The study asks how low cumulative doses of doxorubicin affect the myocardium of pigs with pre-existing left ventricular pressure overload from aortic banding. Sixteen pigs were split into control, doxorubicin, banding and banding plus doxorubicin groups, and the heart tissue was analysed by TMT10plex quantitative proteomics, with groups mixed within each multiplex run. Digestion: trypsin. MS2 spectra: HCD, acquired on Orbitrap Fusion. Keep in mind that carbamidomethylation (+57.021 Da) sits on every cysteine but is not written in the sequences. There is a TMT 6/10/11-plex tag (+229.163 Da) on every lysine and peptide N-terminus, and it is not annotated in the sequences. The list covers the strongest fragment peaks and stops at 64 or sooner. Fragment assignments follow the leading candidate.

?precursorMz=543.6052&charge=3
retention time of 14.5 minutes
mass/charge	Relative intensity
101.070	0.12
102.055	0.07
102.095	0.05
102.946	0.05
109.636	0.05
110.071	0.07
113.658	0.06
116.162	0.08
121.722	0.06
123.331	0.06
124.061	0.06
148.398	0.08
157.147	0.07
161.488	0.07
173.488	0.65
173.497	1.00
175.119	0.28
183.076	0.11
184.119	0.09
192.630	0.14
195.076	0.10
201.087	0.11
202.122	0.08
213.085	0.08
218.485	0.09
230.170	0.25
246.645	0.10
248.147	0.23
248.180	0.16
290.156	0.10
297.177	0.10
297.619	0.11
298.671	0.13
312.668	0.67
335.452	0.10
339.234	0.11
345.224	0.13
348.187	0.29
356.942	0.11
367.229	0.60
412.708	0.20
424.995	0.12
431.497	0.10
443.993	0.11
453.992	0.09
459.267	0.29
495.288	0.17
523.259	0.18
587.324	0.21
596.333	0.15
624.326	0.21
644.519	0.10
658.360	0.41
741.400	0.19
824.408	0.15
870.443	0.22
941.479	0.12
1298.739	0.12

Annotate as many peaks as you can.
y1 175.119
y3 345.224
y4 459.267
y5 587.324
y6 658.360
b1 367.229
b1^2+ 184.119
b2 495.288
b2^2+ 248.147
b3 624.326
b3^2+ 312.668
b4^2+ 348.187
b5 824.408
b5^2+ 412.708
y7-64 741.400
y8-64 870.443
y9-64 941.479
a1 339.234
a3 596.333
EA-18 internal 183.076
EA internal 201.087
imm(Q) 101.070
imm(E) 102.055
imm(H) 110.071
intact tag 230.170

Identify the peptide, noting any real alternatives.
HQEAEM[+15.9949]AQNAVR
Chance of being right: 99%
Could also be: nothing close

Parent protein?
Catenin beta 1 (CTNNB1, F6QAP1), residues 509 to 520; number of other genes with the same peptide: 1.